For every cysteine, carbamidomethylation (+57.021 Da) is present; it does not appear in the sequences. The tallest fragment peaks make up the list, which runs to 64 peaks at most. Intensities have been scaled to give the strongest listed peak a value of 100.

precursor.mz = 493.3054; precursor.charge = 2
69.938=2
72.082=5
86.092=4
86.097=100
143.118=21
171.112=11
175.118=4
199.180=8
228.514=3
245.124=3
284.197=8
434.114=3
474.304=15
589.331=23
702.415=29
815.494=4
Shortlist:
1. GLILDVISR (99%)
Chemical formula: C44H80N12O13; Monoisotopic mass: 984.5968 Da; Precursor mass error: -0.5 ppm; Intensity explained: 92%; Cleavages seen: 5 of 8; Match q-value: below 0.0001; Protein: Imidazole glycerol phosphate synthase subunit HisF (hisF, B8GW15); Protein positions: 60-68; Neutral mass: 984.596 Da; Order not fixed by the main ion series: G1-L2, V6-S8
Annotated peaks:
- 72.082: immonium V
- 86.097: immonium L/I
- 143.118: a2
- 171.112: b2
- 175.118: y1
- 245.124: y2-NH3
- 284.197: b3
- 474.304: y4
- 589.331: y5
- 702.415: y6
- 815.494: y7

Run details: The sample material stems from Caulobacter vibrioides. Digest: trypsin. Which instrument and fragmentation? Q Exactive Plus and HCD.